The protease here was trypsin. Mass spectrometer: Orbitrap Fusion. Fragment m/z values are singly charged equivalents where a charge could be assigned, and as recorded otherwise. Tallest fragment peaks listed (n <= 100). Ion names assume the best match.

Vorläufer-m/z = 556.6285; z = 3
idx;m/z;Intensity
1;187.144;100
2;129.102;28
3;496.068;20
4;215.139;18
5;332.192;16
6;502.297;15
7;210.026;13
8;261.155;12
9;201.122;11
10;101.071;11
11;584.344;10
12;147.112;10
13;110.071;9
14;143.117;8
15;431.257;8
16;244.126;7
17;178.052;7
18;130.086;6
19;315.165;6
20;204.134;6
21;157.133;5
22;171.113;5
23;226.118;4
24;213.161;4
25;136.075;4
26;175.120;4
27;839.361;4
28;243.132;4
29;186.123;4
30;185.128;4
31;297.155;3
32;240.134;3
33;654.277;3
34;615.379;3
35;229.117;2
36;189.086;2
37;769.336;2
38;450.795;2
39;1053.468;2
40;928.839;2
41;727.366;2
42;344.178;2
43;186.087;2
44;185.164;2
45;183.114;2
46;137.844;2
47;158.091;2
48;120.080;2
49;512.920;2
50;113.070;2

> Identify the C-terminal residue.
Lysine, symbol K.

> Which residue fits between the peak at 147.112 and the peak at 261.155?
With a residue mass of 114.043, asparagine (N) matches the gap of 114.043.

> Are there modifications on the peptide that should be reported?
No, none to report.

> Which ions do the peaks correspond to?
mz,ion
147.112,y1 +K
261.155,y2 +N
332.192,y3 +A
431.257,y4 +V
502.297,y5 +A
615.379,y6 +L
727.366,y14^2
215.139,b2 +TL
769.336,b7
129.102,y1-H2O
130.086,y1-NH3
244.126,y2-NH3
315.165,y3-NH3
187.144,a2
143.117,int. AV-CO
157.133,int. AL-CO
158.091,int. NA-CO
171.113,int. AV
185.128,int. AL
186.087,int. NA
201.122,int. EV-CO
229.117,int. EV
110.071,immonium H

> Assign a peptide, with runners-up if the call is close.
TLNSSHEVNALAVANK (confidence 0.99)

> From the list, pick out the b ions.
b2 and b7.

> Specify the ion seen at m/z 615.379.
m/z 615.379 is y6: the last 6 residues (LAVANK), charge 1+.

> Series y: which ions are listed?
y1, y2, y3, y4, y5, y6 and y14.